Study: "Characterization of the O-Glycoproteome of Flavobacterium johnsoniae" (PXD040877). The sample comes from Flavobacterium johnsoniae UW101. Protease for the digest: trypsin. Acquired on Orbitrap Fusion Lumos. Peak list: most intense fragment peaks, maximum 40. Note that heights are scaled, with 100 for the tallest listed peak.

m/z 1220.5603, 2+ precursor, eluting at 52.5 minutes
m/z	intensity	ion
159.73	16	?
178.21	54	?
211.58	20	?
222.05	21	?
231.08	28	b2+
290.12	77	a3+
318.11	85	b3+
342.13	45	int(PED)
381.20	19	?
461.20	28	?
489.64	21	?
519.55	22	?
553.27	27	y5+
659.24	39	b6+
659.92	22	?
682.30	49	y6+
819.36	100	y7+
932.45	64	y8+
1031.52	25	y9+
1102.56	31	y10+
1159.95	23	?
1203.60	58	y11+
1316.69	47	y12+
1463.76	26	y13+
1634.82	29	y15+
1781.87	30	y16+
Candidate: [+26.0157]-M[+15.9949]GSPEDFGNFITAVIHEGSFDK
ID confidence: 90%
Close rivals: none found
Modified residues: an acetaldehyde adduct on the N-terminus and oxidation on M1
Intensity explained: 76%
Species: Flavobacterium johnsoniae
Precursor neutral mass: 2439.106 Da
Order not fixed by the main ion series: M1-G2, P4-D6, G8-N9, G18-K22